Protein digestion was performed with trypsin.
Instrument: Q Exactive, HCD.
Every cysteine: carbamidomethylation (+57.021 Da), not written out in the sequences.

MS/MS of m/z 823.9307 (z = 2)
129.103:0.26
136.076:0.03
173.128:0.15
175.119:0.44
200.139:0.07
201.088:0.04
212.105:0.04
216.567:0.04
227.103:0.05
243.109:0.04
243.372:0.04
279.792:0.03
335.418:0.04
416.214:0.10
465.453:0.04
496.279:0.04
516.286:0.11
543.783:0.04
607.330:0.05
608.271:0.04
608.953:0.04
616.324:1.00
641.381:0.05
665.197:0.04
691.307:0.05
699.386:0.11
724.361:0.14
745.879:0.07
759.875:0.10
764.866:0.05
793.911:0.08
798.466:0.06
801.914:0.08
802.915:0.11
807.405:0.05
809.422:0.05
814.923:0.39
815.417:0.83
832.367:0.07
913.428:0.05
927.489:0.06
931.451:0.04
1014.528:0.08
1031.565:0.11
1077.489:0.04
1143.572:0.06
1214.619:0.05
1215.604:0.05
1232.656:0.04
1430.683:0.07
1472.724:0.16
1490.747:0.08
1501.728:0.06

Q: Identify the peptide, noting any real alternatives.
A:
1) KATDAESEVASLNRR (prob. 99%)

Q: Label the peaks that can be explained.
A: y1 (175.119); y9 (1031.565); y9^2 (516.286); y11^2 (616.324); y13^2 (724.361); y14^2 (759.875); b2 (200.139); b4 (416.214); b8 (832.367); b9 (931.451); b14 (1472.724); y6-NH3 (699.386); y7-NH3 (798.466); y8-NH3 (927.489); y9-NH3 (1014.528); y10-NH3 (1143.572); y11-NH3 (1214.619); y13-NH3 (1430.683); y14-NH3 (1501.728); b9-H2O (913.428); parent-H2O^2 (814.923); parent-NH3^2 (815.417); int AE (201.088)

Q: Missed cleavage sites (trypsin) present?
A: missed=2; after K1 and R14.